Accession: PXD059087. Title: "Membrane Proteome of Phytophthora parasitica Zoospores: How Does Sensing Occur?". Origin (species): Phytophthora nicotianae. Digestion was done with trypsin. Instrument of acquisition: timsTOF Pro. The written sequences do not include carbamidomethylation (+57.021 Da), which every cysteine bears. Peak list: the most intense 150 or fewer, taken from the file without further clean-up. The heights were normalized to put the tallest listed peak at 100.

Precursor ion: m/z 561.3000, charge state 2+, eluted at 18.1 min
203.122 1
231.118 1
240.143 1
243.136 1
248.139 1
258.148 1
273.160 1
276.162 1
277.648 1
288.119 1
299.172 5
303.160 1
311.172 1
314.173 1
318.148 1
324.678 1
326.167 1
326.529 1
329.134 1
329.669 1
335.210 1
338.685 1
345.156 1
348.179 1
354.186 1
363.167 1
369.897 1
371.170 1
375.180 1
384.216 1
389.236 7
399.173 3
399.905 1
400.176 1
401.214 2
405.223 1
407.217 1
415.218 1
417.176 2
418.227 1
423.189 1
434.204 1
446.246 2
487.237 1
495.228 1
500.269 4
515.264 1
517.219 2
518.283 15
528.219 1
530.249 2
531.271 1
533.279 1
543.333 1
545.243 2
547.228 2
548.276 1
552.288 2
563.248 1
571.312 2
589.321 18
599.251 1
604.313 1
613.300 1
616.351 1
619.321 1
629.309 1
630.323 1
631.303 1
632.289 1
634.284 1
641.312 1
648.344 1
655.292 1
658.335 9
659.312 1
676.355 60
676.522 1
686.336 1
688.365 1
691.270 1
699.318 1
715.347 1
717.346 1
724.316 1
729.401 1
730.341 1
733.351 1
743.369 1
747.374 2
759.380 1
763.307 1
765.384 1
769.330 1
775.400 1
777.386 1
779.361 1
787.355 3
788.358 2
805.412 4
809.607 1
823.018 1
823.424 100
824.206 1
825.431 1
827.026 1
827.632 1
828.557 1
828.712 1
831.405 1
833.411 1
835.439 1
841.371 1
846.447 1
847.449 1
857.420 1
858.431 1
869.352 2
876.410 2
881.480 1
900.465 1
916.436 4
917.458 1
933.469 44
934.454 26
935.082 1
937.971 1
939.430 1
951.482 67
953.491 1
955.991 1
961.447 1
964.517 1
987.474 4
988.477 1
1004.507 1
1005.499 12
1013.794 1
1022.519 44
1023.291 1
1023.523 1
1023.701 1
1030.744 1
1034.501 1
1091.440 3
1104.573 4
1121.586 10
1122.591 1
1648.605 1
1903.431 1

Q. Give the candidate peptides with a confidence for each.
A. VAQFSAELEK
Conf.: 0.99

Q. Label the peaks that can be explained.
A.
- internal EL, 243.136
- y2-H2O+, 258.148
- internal SAE, 288.119
- b3+, 299.172
- internal AEL, 314.173
- y6++, 338.685
- internal QFS-H2O, 345.156
- internal QFS, 363.167
- y3+, 389.236
- internal AQFS, 434.204
- b4+, 446.246
- y4-H2O+, 500.269
- b5-H2O+, 515.264
- y4+, 518.283
- b5+, 533.279
- precursor-H2O++, 552.288
- y5-H2O+, 571.312
- y5+, 589.321
- b6+, 604.313
- y6-H2O+, 658.335
- y6+, 676.355
- b7-H2O+, 715.347
- b7+, 733.351
- y7-H2O+, 805.412
- y7+, 823.424
- b8+, 846.447
- b8+ M+1, 847.449
- y8-H2O+, 933.469
- y8-NH3+, 934.454
- y8+, 951.482
- y9-H2O+, 1004.507
- y9-NH3+, 1005.499
- y9+, 1022.519
- y9+ M+1, 1023.523
- precursor+, 1121.586
- precursor+ M+1, 1122.591

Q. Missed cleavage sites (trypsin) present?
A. It has none.

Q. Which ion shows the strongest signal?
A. It is y7+ at m/z 823.424: the last 7 residues (FSAELEK), charge 1+.

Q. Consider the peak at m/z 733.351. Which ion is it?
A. The signal at m/z 733.351 corresponds to b7+, namely the first 7 residues (VAQFSAE), charge 1+.